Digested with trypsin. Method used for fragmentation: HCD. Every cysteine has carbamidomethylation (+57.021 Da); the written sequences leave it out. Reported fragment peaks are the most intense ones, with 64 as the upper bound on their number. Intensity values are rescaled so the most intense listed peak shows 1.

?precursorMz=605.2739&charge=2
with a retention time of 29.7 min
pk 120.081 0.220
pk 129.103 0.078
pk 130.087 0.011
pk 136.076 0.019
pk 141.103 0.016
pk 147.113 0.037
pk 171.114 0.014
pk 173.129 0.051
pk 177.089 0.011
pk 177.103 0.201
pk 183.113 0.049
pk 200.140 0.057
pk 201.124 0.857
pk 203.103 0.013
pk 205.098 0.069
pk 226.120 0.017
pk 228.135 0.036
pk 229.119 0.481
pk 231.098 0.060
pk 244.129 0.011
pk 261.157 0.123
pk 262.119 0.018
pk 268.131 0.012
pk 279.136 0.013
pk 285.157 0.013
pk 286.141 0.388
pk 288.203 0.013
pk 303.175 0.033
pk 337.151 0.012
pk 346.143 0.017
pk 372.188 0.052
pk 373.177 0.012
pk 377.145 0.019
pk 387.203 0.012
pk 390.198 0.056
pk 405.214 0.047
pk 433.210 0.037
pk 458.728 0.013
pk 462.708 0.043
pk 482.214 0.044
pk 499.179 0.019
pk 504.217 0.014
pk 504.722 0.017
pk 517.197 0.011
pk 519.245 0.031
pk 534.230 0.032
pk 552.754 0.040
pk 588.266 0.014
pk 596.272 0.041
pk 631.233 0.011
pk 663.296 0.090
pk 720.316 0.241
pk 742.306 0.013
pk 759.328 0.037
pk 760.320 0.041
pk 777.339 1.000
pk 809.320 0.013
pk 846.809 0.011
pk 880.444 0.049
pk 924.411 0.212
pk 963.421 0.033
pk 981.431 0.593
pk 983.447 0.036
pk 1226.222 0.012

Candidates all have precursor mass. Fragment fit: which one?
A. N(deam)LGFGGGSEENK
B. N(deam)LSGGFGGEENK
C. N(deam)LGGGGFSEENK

A - N(deam)LGFGGGSEENK. Counting the matched b and y ions gives 13 for A, 7 for B and 9 for C.

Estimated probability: 99%
Marked peaks:
147.11  y1
261.16  y2
390.20  y3
519.25  y4
663.30  y6
720.32  y7
777.34  y8
924.41  y9
462.71  y9^2
981.43  y10
229.12  b2
286.14  b3
433.21  b4
129.10  y1-18
130.09  y1-17
244.13  y2-17
372.19  y3-18
373.18  y3-17
588.27  y5-18
759.33  y8-18
760.32  y8-17
963.42  y10-18
482.21  y10-18^2
268.13  b3-18
201.12  a2
405.21  a4
596.27  parent-18^2
171.11  internal LG
177.10  internal GF-28
205.10  internal GF
262.12  internal GFG
120.08  imm(F)